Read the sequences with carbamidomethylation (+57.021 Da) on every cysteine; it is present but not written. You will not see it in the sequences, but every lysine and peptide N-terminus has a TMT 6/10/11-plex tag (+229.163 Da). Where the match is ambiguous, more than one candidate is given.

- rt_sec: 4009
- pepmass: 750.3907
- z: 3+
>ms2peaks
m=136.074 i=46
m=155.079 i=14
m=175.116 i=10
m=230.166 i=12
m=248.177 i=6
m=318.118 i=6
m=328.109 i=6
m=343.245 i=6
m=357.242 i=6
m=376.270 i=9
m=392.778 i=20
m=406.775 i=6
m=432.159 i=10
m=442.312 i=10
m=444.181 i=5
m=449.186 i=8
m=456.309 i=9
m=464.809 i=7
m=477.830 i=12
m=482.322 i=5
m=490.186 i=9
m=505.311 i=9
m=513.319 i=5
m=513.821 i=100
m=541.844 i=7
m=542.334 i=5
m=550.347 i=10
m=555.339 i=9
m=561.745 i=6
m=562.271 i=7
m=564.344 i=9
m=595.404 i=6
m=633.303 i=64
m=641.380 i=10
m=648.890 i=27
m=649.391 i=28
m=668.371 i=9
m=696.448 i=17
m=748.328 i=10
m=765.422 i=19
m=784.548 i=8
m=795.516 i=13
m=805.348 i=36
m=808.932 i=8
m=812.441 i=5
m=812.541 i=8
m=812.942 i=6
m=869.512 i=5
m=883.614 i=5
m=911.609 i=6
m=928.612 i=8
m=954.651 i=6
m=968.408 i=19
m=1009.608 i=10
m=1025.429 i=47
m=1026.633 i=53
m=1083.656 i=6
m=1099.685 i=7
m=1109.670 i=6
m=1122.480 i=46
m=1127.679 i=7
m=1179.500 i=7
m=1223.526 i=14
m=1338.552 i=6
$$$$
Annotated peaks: {"y1 +R": 175.116, "y3 +NC": 449.186, "y4 +I": 562.271, "y5 +A": 633.303, "y6 +D": 748.328, "y7 +G": 805.348, "y8 +Y": 968.408, "y9 +G": 1025.429, "y10 +P": 1122.480, "y10++": 561.745, "y11 +T": 1223.526, "y12 +D": 1338.552, "b1 +L": 343.245, "b4++ +RLT": 357.242, "b5 +V": 812.541, "b5++": 406.775, "b6 +V": 911.609, "b6++": 456.309, "b7 +D": 1026.633, "b7++": 513.821, "b8 +T": 1127.679, "b8++": 564.344, "b10++ +PG": 641.380, "b13++ +YGD": 808.932, "y2-NH3": 318.118, "y3-NH3": 432.159, "b2-NH3": 482.322, "b3-NH3": 595.404, "b4-NH3": 696.448, "b5-NH3": 795.516, "b7-NH3": 1009.608, "b7-NH3++": 505.311, "b8-H2O": 1109.670, "b8-H2O++": 555.339, "a5": 784.548, "a6": 883.614, "a8": 1099.685, "internal-PG": 155.079, "internal-PGYGD": 490.186, "Y immonium": 136.074, "cleaved tag": 230.166}
Match: LRLTVVDTPGYGDAINCR
Confidence in the match: 0.99
PTMs: only the fixed ones
Intensity explained: 75%
Bond coverage: 14 of 17
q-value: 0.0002
Taxon: Mus musculus
Observed mass: 2248.150 Da

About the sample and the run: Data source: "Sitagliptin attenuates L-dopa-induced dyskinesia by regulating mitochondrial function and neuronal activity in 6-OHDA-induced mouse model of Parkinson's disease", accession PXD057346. Sample source (organism): Mus musculus. Experimental condition: run type: fraction series; material: striatum; mixed conditions: vehicle + L-dopa and sitagliptin + L-dopa; fraction: fraction 11. Enzyme: trypsin. The instrument was Orbitrap Exploris 240, and the fragmentation method was HCD.